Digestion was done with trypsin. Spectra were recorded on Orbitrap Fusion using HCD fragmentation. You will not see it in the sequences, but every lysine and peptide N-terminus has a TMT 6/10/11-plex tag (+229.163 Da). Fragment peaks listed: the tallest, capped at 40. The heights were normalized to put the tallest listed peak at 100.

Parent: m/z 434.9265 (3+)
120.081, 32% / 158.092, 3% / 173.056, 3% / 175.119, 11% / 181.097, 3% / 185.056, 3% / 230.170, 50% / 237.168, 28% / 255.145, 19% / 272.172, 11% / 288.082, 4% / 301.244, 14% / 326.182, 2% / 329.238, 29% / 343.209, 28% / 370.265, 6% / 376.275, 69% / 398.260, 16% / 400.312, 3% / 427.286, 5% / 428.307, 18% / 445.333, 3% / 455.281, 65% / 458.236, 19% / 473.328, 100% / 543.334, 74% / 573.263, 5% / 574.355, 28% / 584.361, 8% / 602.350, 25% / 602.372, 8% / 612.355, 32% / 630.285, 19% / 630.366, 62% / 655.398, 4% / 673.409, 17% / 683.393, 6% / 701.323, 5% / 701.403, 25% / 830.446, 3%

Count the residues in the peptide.
Its length is 8 residues.

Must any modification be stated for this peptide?
None to report.

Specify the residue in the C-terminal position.
Residue: lysine (K).

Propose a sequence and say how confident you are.
VVDSAEPK
Assignment confidence: 99%

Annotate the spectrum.
473.328	y2
543.334	b3
376.275	y1
630.366	b4
230.170	tag ion
612.355	b4-H2O
329.238	b1
237.168	y2²⁺
701.403	b5
428.307	b2
673.409	y4
301.244	a1
584.361	y3-H2O
602.372	y3
683.393	b5-H2O
655.398	y4-H2O
830.446	b6
400.312	a2

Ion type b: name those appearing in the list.
b1, b2, b3, b4, b5 and b6.

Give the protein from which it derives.
LD45254p (anon-WO0118547.398, Q9V9U3), residues 399 to 406 (other genes whose proteins hold it: 4).

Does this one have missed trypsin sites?
None.